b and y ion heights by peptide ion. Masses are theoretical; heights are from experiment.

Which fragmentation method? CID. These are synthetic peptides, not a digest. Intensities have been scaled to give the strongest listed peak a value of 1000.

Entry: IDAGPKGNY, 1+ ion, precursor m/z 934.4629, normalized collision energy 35
821.379 (50) y8
753.389 (210) b8
706.352 (1000) y7
639.346 (80) b7
635.315 (160) y6
582.325 (110) b6
578.293 (220) y5
481.241 (20) y4
454.230 (30) b5

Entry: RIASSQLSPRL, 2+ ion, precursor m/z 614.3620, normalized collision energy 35
1071.616 (140) y10
958.532 (160) y9
940.521 (30) b9
887.495 (40) y8
843.468 (430) b8
800.462 (30) y7
756.436 (150) b7
713.430 (40) y6
643.352 (80) b6
585.372 (80) y5
548.815 (1000) b10^2
515.294 (40) b5
472.288 (50) y4
444.251 (10) y8^2
428.262 (30) b4
385.256 (80) y3
357.219 (20) y6^2
341.230 (20) b3
270.192 (10) b2

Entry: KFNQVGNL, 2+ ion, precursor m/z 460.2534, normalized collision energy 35
791.405 (80) y7
788.405 (570) b7
674.362 (190) b6
644.336 (120) y6
617.341 (1000) b5
530.293 (140) y5
518.272 (580) b4
402.235 (670) y4
394.706 (250) b7^2
390.214 (120) b3
337.685 (30) b6^2
309.174 (20) b5^2
303.166 (440) y3
276.171 (90) b2
246.145 (80) y2
132.102 (40) y1

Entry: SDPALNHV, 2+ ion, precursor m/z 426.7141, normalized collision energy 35
650.362 (180) y6
553.309 (20) y5
484.240 (20) b5
482.272 (20) y4
371.156 (10) b4
369.188 (30) y3
325.685 (1000) y6^2
203.066 (70) b2

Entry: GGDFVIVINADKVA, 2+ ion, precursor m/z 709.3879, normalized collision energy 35
1229.652 (420) b12
1101.557 (50) b11
1041.630 (10) y10
986.531 (20) b10
942.562 (60) y9
915.493 (20) b9
829.478 (50) y8
801.451 (180) b8
730.409 (40) y7
688.366 (250) b7
680.877 (30) y13^2
664.864 (1000) b13^2
652.366 (10) y12^2
617.325 (80) y6
615.330 (480) b12^2
589.298 (150) b6
503.282 (10) y5
476.214 (60) b5
432.245 (10) y4

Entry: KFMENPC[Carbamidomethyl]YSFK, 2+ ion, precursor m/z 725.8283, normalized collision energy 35
1322.554 (740) y10
1304.544 (170) b10
1175.486 (740) y9
1157.475 (170) b9
1070.443 (140) b8
1044.446 (430) y8
915.403 (730) y7
907.380 (70) b7
801.360 (1000) y6
747.349 (20) b6
704.307 (90) y5
661.781 (90) y10^2
652.776 (20) b10^2
650.297 (100) b5
588.247 (50) y9^2
579.241 (20) b9^2
544.277 (120) y4
536.254 (160) b4
522.726 (30) y8^2
407.211 (50) b3
381.213 (140) y3
294.181 (80) y2
276.171 (80) b2

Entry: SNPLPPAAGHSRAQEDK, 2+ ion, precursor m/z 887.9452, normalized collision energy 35
1628.778 (10) b16
1573.808 (20) y15
1513.751 (20) b15
1384.708 (30) b14
1363.671 (860) y13
1266.619 (120) y12
1256.649 (20) b13
1185.612 (10) b12
1169.566 (30) y11
1098.529 (30) y10
1027.492 (90) y9
970.470 (30) y8
942.479 (20) b10
844.429 (100) y16^2
833.411 (70) y7
814.892 (120) b16^2
787.408 (170) y15^2
757.379 (70) b15^2
748.399 (40) b8
738.881 (20) y14^2
692.858 (20) b14^2
682.339 (1000) y13^2
633.813 (40) y12^2
593.310 (10) b12^2
590.278 (10) y5
515.259 (10) b11^2
509.272 (10) b5
412.219 (60) b4
299.135 (50) b3
262.140 (10) y2